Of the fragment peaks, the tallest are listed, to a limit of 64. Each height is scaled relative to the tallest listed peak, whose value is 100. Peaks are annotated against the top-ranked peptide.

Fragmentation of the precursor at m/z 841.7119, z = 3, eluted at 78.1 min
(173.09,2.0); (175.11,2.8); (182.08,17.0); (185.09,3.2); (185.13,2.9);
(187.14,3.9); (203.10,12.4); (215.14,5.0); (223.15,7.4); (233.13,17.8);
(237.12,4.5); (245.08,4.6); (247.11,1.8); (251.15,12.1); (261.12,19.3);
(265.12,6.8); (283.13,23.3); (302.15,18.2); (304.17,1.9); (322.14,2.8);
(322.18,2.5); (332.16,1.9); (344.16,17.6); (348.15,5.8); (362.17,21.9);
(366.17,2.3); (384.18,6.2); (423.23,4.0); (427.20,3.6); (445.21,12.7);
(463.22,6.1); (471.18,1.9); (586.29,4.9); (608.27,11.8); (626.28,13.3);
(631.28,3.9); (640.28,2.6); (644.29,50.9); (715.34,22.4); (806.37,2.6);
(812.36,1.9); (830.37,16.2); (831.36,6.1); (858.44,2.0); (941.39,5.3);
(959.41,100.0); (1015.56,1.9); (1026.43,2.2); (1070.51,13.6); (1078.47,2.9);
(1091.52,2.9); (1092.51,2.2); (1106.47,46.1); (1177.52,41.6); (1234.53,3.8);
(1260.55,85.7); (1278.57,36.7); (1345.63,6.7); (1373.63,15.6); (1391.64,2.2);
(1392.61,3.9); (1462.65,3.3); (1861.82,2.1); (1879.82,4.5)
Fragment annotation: 173.09 [int. AT], 175.11 [int. TT-CO], 182.08 [y1+], 185.09 [int. TT-H2O], 185.13 [int. IA], 187.14 [int. TL-CO], 203.10 [int. TT], 215.14 [int. TL], 223.15 [a2+], 233.13 [int. PY-CO], 245.08 [int. ED], 251.15 [b2+], 261.12 [int. PY], 265.12 [y2-H2O+], 283.13 [y2+], 304.17 [b3-H2O+], 322.18 [b3+], 332.16 [int. APY], 344.16 [int. PYT-H2O], 348.15 [int. EFA], 362.17 [int. PYT], 366.17 [y3-H2O+], 384.18 [y3+], 423.23 [b4+], 463.22 [int. PYTT], 586.29 [b5+], 626.28 [y5-H2O+], 644.29 [y5+], 715.34 [b6+], 812.36 [b7-H2O+], 830.37 [b7+], 941.39 [b8-H2O+], 959.41 [b8+], 1106.47 [b9+], 1177.52 [b10+], 1260.55 [b11-H2O+], 1278.57 [b11+], 1373.63 [b12-H2O+], 1391.64 [b12+], 1861.82 [b18-H2O+], 1879.82 [b18+]
Sequence: HIATYEDEFATLAGDSSAPYTTY
Reliability: confident, 99%
PTMs: none
Calculated mass: 2522.1125 Da
Explained intensity: 85%
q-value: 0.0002
From protein: Elongation factor 1-beta (SMACR_07431, A0A8S8ZQ80)
Peptide ends: one end was not made by the enzyme
Stretches of unproven order: H1-I2, A13-A18, P19-Y20

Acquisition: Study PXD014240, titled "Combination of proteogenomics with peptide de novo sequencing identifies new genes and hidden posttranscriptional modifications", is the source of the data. The sample derives from Sordaria macrospora. Sample details: strain: R19027 (wild type); genotype: wild type; genome: PRJNA391581; material: mycelium; time: 7 days; medium: BMM liquid medium; method: trypsin digestion, pH 8. The sample was digested using trypsin.